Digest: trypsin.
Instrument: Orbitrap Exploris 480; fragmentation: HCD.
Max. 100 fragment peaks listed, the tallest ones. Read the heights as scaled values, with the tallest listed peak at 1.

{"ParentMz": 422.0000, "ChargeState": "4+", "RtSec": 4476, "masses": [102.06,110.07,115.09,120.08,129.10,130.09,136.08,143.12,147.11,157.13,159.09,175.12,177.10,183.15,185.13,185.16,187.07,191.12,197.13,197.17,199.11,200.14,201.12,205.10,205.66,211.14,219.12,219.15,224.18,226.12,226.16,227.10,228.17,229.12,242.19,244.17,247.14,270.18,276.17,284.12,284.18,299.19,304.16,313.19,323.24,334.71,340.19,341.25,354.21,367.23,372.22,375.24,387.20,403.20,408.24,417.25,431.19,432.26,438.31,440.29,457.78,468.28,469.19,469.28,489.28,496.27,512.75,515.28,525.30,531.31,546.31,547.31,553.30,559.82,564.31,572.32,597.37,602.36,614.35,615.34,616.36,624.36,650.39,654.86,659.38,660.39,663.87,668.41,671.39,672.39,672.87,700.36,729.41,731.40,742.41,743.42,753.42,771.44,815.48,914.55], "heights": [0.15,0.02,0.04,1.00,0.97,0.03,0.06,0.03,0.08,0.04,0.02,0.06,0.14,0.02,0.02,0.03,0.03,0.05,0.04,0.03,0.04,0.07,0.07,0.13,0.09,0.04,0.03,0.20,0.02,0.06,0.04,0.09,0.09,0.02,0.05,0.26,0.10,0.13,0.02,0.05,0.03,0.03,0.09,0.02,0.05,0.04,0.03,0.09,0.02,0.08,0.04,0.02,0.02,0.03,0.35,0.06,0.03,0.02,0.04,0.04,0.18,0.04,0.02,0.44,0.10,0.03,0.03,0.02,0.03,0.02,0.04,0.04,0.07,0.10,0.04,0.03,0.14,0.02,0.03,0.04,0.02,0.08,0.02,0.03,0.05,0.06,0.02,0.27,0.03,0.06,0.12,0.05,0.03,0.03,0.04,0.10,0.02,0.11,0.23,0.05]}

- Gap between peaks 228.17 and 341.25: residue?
  Difference 113.08, in line with leucine or isoleucine (L/I) (residue mass 113.08).

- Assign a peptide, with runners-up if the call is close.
  VKLPEGFVFAKPQPK
Probability: 99%

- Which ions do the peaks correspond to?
  120.08: imm(F) | 129.10: y1-18 | 469.28: y4 | 408.24: y7^2 | 668.41: y6 | 244.17: y2 | 815.48: y7 | 219.15: internal FV-28 | 457.78: y8^2 | 102.06: imm(E) | 177.10: internal GF-28 | 597.37: y5 | 205.10: internal GF | 672.87: y12^2 | 771.44: b7 | 247.14: internal FV | 559.82: y10^2 | 341.25: b3 | 228.17: b2 | 304.16: internal GFV | 227.10: internal PE | 624.36: b6 | 147.11: y1 | 200.14: internal AK | 226.12: internal PQ | 242.19: internal KL | 914.55: y8 | 284.12: internal PEG | 323.24: b3-18 | 334.71: y6^2 | 372.22: y3 | 226.16: y2-18 | 199.11: internal PE-28 | 468.28: internal KLPE | 615.34: y11-18^2 | 438.31: b4 | 211.14: b2-17 | 431.19: internal PEGF | 187.07: internal EG | 729.41: y13^2 | 299.19: y5^2 | 130.09: y1-17 | 340.19: internal LPE | 284.18: b5^2 | 531.31: y9^2 | 663.87: y12-18^2 | 354.21: y3-18 | 753.42: b7-18
Probable second peptide in the scan: LREFILGGVTR [z=3] - 175.12: y1 | 276.17: y2 | 375.24: y3 | 432.26: y4 | 489.28: y5 | 602.36: y6 | 659.38: b5